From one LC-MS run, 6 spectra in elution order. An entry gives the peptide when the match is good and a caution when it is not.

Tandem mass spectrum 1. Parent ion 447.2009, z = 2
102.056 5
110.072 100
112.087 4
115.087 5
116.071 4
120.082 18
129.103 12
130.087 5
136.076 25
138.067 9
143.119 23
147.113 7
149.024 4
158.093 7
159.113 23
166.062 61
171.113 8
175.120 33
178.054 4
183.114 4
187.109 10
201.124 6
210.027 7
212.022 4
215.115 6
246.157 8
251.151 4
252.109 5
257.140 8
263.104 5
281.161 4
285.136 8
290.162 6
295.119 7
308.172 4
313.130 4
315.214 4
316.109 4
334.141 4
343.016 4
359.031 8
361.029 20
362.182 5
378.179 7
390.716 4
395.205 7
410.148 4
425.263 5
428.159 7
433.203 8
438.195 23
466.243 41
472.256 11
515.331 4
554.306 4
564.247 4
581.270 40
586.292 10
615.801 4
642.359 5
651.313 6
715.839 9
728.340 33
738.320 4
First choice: (+27.99)-HFDAYGR (90%)
Modifications: formylation on the N-terminus | Error: +5.0 ppm
Fragment assignments:
imm H: 110.07
b1: 166.06
y4: 466.24
y5: 581.27
y6: 728.34
y1: 175.12
imm Y: 136.08
parent-H2O++: 438.20
imm F: 120.08
a1: 138.07
a2: 285.14
y1-NH3: 158.09
b2-H2O: 295.12
b3: 428.16
y3-NH3: 378.18
y3: 395.21
y2-NH3: 215.12
int(FD): 263.10
imm R-NH3: 112.09
b2: 313.13
b3-H2O: 410.15
int(FDA): 334.14
y5-NH3: 564.25

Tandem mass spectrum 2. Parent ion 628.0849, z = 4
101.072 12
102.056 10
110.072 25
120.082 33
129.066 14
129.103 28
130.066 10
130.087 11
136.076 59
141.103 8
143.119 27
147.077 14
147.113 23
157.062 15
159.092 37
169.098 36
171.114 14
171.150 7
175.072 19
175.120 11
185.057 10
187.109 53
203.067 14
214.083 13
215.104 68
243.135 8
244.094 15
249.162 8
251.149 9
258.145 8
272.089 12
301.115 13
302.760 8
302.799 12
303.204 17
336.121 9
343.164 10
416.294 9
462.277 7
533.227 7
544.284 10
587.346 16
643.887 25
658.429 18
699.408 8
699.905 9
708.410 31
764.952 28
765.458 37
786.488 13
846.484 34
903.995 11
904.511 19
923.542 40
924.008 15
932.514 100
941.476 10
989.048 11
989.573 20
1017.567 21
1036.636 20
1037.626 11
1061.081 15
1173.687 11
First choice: VDSSSGLGDYLELHIHQGK(+57.02)IGVK (70%)
Fragment assignments:
y16++: 932.51
b2: 215.10
imm Y: 136.08
a2: 187.11
y8: 923.54
y13++ iso1: 765.46
y14++: 846.48
y12++: 708.41
y13++: 764.95
y1-H2O: 129.10
int(GL-CO): 143.12
imm H: 110.07
y11++: 643.89
y1: 147.11
y18++: 1017.57
y9: 1036.64
int(SS): 175.07
y6: 658.43
y3: 303.20
y10++: 587.35
y19++: 1061.08
int(SS-H2O): 157.06
y16-NH3++: 924.01
int(DS): 203.07
int(SS-CO): 147.08
int(GL): 171.11
y7: 786.49
imm Q: 101.07
y17++: 989.05
y10: 1173.69
y15++: 904.00
y1-NH3: 130.09
int(GLGD): 343.16
int(DS-H2O): 185.06
imm E: 102.06
int(GDY): 336.12
y12-NH3++: 699.91
y4: 416.29
int(SGL): 258.15
y12-H2O++: 699.41
int(LE): 243.14
y8++: 462.28
b6: 533.23

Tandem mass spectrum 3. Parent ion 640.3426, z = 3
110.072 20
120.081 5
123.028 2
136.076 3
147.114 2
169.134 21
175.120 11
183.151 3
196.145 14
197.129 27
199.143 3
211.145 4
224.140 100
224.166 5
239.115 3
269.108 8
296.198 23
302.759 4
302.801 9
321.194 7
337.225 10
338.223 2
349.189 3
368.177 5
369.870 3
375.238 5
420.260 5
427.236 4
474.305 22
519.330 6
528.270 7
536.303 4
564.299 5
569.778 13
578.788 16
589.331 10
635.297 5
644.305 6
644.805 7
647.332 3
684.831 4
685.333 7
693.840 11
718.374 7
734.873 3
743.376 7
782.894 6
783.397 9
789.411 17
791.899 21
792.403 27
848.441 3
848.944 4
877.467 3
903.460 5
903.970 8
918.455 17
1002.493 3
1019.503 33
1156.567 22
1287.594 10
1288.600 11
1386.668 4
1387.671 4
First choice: none found

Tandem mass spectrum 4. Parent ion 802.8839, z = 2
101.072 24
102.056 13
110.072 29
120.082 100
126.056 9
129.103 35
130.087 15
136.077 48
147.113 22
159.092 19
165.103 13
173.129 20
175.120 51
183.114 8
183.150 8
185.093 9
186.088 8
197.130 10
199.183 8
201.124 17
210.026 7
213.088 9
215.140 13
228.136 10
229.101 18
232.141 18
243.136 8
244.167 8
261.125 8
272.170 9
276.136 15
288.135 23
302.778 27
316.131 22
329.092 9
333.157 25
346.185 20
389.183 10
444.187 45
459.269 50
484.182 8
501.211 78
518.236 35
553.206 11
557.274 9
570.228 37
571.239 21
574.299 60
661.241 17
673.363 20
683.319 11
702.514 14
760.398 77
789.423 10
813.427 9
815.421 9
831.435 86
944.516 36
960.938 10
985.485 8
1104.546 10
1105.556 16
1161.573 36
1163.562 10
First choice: (-18.01)-EGFQGC(+57.02)LASVDLNGR (75%)
Fragment assignments:
imm F: 120.08
y8: 831.44
b5: 501.21
y7: 760.40
y5: 574.30
y1: 175.12
y4: 459.27
b4: 444.19
y11: 1161.57
y9: 944.52
int(GFQ): 333.16
imm Q: 101.07
a3: 288.14
b3: 316.13
y3: 346.19
y6: 673.36
y2: 232.14
b6: 661.24
int(FQ): 276.14
imm E: 102.06
y10: 1104.55
int(LN): 228.14
y8-H2O: 813.43
y5-NH3: 557.27
b5-NH3: 484.18
int(QG): 186.09

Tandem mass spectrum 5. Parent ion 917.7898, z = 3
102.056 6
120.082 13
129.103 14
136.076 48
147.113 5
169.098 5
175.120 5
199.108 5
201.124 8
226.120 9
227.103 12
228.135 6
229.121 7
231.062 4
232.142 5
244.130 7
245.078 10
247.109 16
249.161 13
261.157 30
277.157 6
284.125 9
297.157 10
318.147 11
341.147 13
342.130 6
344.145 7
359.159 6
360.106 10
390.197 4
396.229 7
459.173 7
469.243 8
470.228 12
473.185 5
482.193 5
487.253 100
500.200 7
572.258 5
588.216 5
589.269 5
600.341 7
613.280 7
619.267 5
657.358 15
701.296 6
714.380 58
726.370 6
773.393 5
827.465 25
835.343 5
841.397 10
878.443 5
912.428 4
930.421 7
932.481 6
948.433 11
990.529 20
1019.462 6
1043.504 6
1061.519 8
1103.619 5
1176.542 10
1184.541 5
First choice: YTAPGESEILDLDDELYLGGLPENK (90%)
Modifications: none | Error: +10.9 ppm
Fragment assignments:
y4: 487.25
y7: 714.38
imm Y: 136.08
y2: 261.16
y8: 827.47
y9: 990.53
b2-H2O: 247.11
y6: 657.36
y1-H2O: 129.10
int(LY-CO): 249.16
int(PEN): 341.15
y4-NH3: 470.23
int(PE): 227.10
b9: 948.43
b3-H2O: 318.15
int(DE): 245.08
int(DDE): 360.11
b11: 1176.54
int(PGE): 284.13
int(APG): 226.12
y4-H2O: 469.24
int(LD-CO): 201.12
b10: 1061.52
b9-H2O: 930.42
int(PGESE): 500.20
int(DLD): 344.15
int(DLDD): 459.17
int(LD): 229.12
y5: 600.34
y4++: 244.13
int(PGESEI): 613.28
int(LY): 277.16
b10-H2O: 1043.50
imm E: 102.06
int(LGG): 228.14
y10: 1103.62
int(AP): 169.10
int(PE-CO): 199.11
b8: 835.34
y1: 147.11
int(DD): 231.06
y3: 390.20

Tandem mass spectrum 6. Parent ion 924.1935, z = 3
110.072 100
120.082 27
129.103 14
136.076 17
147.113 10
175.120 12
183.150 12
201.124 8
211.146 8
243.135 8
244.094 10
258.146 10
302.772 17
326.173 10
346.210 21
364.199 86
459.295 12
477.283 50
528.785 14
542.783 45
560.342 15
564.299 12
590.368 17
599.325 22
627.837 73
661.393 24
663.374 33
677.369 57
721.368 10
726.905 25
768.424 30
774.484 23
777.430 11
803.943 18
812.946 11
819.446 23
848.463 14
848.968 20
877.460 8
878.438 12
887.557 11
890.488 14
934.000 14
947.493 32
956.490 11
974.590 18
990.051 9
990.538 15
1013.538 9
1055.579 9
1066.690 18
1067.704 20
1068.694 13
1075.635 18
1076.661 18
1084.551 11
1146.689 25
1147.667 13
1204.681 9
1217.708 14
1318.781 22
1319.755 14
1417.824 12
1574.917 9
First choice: (+27.99)-VVHLLNDQHLGVVTAATSLITTLAQK (90%)
Modifications: formylation on the N-terminus | Error: +7.1 ppm
Fragment assignments:
imm H: 110.07
b3: 364.20
b11++: 627.84
b12++: 677.37
b4: 477.28
b9++: 542.78
b8: 947.49
b14-H2O++: 768.42
y11: 1146.69
b13++: 726.91
y6: 661.39
y7: 774.48
b7: 819.45
y13: 1318.78
b10++: 599.33
y3: 346.21
b16++ iso1: 848.97
y9: 974.59
y10: 1075.64
b15-H2O++: 803.94
b5: 590.37
y5: 560.34
b19-NH3++: 990.54
y12: 1217.71
b17-NH3++: 890.49
y1-H2O: 129.10
b18-NH3++: 934.00
b16++: 848.46
y14: 1417.82
y4: 459.30
b9: 1084.55
b15++: 812.95
b14++: 777.43
y8: 887.56
y2-NH3: 258.15
int(DQ): 244.09
y1: 147.11
b23-NH3++: 1204.68
b20++: 1055.58
b19-H2O++: 990.05
int(VT): 201.12

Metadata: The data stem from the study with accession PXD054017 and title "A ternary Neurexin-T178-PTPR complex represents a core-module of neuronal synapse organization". The study's record names Mus musculus and Rattus norvegicus. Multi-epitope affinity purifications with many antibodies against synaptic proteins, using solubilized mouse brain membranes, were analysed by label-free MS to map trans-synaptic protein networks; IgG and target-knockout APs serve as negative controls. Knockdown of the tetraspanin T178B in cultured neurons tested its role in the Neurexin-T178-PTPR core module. Brain or neuron membrane fractions solubilized in CL-91, affinity-purified, run briefly on SDS-PAGE, lanes cut in two sections, in-gel trypsin digest; nanoLC C18, acetic acid/acetonitrile gradient, Orbitrap Elite (CID top10) or Q Exactive HF-X (HCD top25), positive mode. The protein sample was treated with trypsin for digestion. MS2 fragmentation method: HCD.